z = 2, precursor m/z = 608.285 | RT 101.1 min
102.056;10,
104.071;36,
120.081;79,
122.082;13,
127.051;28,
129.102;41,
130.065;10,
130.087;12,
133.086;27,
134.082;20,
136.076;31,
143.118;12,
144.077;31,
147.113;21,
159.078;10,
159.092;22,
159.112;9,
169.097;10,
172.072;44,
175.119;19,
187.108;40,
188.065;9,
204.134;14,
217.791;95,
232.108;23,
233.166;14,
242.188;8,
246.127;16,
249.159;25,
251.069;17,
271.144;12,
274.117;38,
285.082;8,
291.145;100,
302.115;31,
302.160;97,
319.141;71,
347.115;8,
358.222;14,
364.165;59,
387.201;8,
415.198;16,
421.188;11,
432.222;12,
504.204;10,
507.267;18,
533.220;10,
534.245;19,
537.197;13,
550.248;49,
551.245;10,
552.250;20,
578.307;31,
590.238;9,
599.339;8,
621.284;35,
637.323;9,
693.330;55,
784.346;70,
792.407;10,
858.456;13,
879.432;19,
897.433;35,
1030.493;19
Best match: (+57.02)-NFLYAWC(+57.02)GK (80%)
Precursor neutral mass: 1214.555 Da
Marked peaks:
mz,ion
291.145,a2
120.081,imm. F
319.141,b2
784.346,y6
364.165,y3
550.248,y4
172.072,b1
129.102,y1-H2O
187.108,y2-NH3
621.284,y5
897.433,y7
144.077,a1
136.076,imm. Y
302.115,b2-NH3
159.092,imm. W
147.113,y1
415.198,b3-NH3
204.134,y2
432.222,b3
130.087,y1-NH3
421.188,internal YAW
533.220,y4-NH3
347.115,internal WC(+57.02)

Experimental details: This one is from Homo sapiens. The sample: material: CD4+ T helper cells (TH0 culture); treatment: UV crosslinking; extract: oligo-dT RNA interactome capture eluate, RNase treated. The sample was digested using trypsin. Mass spectrometer Q Exactive HF, fragmentation HCD.